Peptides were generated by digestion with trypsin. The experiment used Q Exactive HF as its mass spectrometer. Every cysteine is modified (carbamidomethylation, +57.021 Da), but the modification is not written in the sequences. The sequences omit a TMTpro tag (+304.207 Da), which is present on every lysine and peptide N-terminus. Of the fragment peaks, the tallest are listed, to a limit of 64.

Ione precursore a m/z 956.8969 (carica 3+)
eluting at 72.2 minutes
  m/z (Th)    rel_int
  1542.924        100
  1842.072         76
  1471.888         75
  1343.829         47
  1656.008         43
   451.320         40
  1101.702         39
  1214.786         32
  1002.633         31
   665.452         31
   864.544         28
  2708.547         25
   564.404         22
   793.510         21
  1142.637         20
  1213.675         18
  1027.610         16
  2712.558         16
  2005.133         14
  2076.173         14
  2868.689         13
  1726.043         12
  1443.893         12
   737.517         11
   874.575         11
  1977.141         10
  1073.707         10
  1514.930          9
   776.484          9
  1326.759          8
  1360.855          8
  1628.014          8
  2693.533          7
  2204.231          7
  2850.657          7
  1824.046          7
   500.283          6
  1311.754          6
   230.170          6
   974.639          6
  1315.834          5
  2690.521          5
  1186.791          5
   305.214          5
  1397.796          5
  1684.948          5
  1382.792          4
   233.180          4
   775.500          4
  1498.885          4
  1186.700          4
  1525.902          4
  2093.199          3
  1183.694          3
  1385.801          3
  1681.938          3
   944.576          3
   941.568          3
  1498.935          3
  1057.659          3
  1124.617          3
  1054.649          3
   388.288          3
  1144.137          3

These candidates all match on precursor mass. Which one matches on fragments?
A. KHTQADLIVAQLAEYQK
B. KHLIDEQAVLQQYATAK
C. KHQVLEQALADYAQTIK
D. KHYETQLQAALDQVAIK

C, sequence KHQVLEQALADYAQTIK. b and y ions that find a matching peak: 3 for A, 3 for B, 23 for C and 4 for D.

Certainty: confident, 99%
Ion assignments:
y1: 451.320
y2: 564.404
y3: 665.452
y4: 793.510
y5: 864.544
y6: 1027.610
y7: 1142.637
y8: 1213.675
y9: 1326.759
y10: 1397.796
b1: 737.517
b2: 874.575
b3: 1002.633
b4: 1101.702
b5: 1214.786
b6: 1343.829
b7: 1471.888
b8: 1542.924
b9: 1656.008
b11: 1842.072
b12: 2005.133
b13: 2076.173
b14: 2204.231
y4-H2O: 775.500
y4-NH3: 776.484
y7-H2O: 1124.617
b8-NH3: 1525.902
b11-H2O: 1824.046
b15-H2O++: 1144.137
a3: 974.639
a4: 1073.707
a5: 1186.791
a6: 1315.834
a7: 1443.893
a8: 1514.930
a9: 1628.014
a12: 1977.141
precursor: 2868.689
whole tag: 305.214